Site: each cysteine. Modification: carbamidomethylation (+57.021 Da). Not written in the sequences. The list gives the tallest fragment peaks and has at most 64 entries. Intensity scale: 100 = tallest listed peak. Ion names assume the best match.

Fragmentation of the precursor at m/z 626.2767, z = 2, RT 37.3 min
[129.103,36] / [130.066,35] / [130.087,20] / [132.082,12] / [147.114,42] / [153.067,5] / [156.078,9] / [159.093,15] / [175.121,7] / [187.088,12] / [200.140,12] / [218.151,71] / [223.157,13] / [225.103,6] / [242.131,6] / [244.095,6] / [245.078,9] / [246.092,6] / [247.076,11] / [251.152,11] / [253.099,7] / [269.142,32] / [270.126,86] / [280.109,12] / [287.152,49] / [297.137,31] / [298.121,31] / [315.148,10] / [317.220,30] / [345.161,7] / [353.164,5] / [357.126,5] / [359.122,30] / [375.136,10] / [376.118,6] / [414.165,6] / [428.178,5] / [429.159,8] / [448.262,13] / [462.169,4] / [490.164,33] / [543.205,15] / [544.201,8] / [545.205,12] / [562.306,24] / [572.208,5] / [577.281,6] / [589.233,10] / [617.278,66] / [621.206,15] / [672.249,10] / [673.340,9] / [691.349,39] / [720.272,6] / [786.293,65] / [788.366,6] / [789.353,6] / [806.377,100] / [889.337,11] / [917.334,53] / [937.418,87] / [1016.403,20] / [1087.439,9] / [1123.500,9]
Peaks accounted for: y1 +K = 147.114; y2 +A = 218.151; y3 +V = 317.220; y4 +M = 448.262; y5 +N = 562.306; y6 +E = 691.349; y7 +D = 806.377; y8 +M = 937.418; y9 +W = 1123.500; b2 +QW = 315.148; y1-18 = 129.103; y1-17 = 130.087; y2-18 = 200.140; y6-18 = 673.340; y7-18 = 788.366; y7-17 = 789.353; b2-18 = 297.137; b2-17 = 298.121; b3-18 = 428.178; b3-17 = 429.159; b4-18 = 543.205; b5-18 = 672.249; b6-18 = 786.293; b7-18 = 917.334; b8-18 = 1016.403; b9-18 = 1087.439; a2 = 287.152; prec-18(2+) = 617.278; internal EN = 244.095; internal DE = 245.078; internal NM = 246.092; internal MD = 247.076; internal NMV = 345.161; internal ENM-18 = 357.126; internal DEN = 359.122; internal ENM = 375.136; internal MDE = 376.118; internal MDEN = 490.164; imm. W = 159.093
Possible peptides:
- QWMDENMVAK (confident, 99%)
Modifications: none
Chemical formula: C53H82N14O17S2
Monoisotopic mass: 1250.5424 Da
Explained intensity: 75%
Backbone bonds with an ion: 9 of 9
Species: Trichoplusia ni
Residues whose order the peaks leave open: none

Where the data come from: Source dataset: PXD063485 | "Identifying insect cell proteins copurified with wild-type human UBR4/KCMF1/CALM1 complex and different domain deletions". The biological source of the sample is Trichoplusia ni. Sample details: strain: High Five cells; material: purified recombinant human UBR4/KCMF1/CALM1 complex with copurified insect proteins; extract: HisTrap affinity and size-exclusion purification. Digestion enzyme: trypsin. Spectra were acquired by HCD fragmentation; the instrument was Orbitrap Exploris 480.